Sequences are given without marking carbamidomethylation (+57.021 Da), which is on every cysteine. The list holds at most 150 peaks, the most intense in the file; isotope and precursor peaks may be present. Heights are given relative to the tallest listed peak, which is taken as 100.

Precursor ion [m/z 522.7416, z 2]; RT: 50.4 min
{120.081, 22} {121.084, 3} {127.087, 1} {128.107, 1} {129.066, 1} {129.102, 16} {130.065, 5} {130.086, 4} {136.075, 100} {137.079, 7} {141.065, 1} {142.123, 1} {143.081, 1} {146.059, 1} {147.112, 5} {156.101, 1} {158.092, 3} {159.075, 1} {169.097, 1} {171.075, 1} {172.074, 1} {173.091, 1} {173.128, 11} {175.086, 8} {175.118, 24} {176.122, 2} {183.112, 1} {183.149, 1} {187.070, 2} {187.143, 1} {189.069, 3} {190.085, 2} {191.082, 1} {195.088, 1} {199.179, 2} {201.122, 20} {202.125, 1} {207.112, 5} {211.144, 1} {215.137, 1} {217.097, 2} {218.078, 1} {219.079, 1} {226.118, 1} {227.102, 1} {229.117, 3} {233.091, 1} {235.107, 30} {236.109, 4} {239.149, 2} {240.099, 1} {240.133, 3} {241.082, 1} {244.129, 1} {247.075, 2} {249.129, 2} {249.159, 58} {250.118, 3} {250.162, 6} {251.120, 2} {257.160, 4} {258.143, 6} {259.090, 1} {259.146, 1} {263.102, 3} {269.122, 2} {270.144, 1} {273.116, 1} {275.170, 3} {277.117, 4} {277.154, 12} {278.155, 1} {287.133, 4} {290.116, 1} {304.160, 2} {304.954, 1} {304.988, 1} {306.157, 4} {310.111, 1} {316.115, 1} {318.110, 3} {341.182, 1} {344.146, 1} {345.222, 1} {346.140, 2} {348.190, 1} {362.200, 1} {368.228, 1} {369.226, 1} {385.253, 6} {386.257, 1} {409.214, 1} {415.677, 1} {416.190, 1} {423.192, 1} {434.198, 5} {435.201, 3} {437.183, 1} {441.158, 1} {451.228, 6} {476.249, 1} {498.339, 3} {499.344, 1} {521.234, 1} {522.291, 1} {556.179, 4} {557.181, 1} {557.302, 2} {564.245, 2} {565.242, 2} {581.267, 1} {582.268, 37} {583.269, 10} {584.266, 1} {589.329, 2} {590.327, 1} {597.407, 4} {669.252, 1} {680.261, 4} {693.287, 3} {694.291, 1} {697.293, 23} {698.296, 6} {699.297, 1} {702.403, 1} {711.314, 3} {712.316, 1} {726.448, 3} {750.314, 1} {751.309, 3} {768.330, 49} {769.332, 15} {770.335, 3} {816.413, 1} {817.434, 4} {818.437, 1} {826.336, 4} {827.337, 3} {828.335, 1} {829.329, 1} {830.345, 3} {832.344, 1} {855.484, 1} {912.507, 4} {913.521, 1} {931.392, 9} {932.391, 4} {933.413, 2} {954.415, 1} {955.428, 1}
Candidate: LYAN(deam)MFER (confidence 99%)
Molecular formula: C47H69N11O14S; Monoisotopic mass: 1043.4746 Da; Error: -5.7 ppm; Explained intensity: 67%; Taxon: Mus musculus; Precursor neutral mass: 1043.469 Da; Stretches of unproven order: none
Fragment ions: 175.12 -> y1; 304.16 -> y2; 451.23 -> y3; 582.27 -> y4; 697.29 -> y5; 768.33 -> y6; 931.39 -> y7; 277.15 -> b2; 348.19 -> b3; 158.09 -> y1-NH3; 287.13 -> y2-NH3; 434.20 -> y3-NH3; 565.24 -> y4-NH3; 680.26 -> y5-NH3; 750.31 -> y6-H2O; 751.31 -> y6-NH3; 249.16 -> a2; 159.08 -> internal-AN(deam)-CO; 187.07 -> internal-AN(deam); 207.11 -> internal-YA-CO; 219.08 -> internal-N(deam)M-CO; 235.11 -> internal-YA; 247.08 -> internal-N(deam)M; 277.12 -> internal-FE; 318.11 -> internal-AN(deam)M; 120.08 -> Imm-F; 136.08 -> Imm-Y; 121.08 -> Imm-F isotope; 137.08 -> Imm-Y isotope; 176.12 -> y1 isotope; 236.11 -> internal-YA isotope; 250.16 -> a2 isotope; 278.16 -> b2 isotope; 435.20 -> y3-NH3 isotope; 583.27 -> y4 isotope; 698.30 -> y5 isotope; 699.30 -> y5 2nd isotope; 769.33 -> y6 isotope; 770.34 -> y6 2nd isotope; 932.39 -> y7 isotope

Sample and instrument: Species: Mus musculus. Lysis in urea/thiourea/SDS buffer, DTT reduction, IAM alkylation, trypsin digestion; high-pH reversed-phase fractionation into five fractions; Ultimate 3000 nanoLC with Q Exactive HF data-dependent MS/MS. Conditions of this sample: material: male germ cells; fraction: fraction 1. The sample was digested using trypsin. Peptides were fragmented with HCD and the spectra were recorded on Q Exactive HF.